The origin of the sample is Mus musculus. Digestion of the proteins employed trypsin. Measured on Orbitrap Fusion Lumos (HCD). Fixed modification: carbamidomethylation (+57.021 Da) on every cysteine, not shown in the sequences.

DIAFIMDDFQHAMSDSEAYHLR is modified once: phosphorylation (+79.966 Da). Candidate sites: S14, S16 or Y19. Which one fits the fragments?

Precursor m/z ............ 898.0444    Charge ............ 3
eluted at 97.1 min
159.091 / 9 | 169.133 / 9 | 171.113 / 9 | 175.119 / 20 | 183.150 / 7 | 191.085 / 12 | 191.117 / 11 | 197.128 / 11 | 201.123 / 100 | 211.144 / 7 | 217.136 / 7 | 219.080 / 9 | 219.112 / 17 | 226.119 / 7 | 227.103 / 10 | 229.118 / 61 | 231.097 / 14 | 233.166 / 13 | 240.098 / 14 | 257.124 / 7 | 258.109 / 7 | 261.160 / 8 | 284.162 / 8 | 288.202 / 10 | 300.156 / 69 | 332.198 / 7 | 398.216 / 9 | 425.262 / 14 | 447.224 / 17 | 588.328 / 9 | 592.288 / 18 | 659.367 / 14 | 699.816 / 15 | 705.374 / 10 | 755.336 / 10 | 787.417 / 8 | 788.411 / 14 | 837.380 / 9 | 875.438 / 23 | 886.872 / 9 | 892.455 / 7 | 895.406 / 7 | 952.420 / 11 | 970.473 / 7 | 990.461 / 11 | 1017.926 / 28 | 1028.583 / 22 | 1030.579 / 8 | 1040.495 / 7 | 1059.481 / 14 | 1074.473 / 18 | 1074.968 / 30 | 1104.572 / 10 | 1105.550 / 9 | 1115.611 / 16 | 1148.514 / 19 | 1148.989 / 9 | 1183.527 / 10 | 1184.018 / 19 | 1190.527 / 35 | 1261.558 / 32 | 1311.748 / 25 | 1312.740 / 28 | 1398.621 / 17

Evidence: y7 at 875.438 and y8 at 990.461. Fits S14. Does not fit S16. A modification at S14 accounts for y5 at 659.367, y6 at 788.411 and y7 at 875.438, whereas one at Y19 does not. Localized to S14: DIAFIMDDFQHAMS(+79.97)DSEAYHLR.

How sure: 99%
Annotated peaks: y1 (175.119), AF-CO internal (191.117), a2 (201.123), AF internal (219.112), b2 (229.118), FI-CO internal (233.166), FI internal (261.160), y2 (288.202), b3 (300.156), IAF internal (332.198), y3 (425.262), b4 (447.224), y4 (588.328), y5 (659.367), y12-H3PO4(2+) (699.816), y6 (788.411), y14-H3PO4(2+) (837.380), y7 (875.438), y8 (990.461), y17-H3PO4(2+) (1017.926), y9-H3PO4 (1059.481), y18-H3PO4(2+) (1074.473), y18-H3PO4(2+) 13C (1074.968), y20-H3PO4(2+) (1183.527), y10-H3PO4 (1190.527), y11-H3PO4 (1261.558), y12-H3PO4 (1398.621)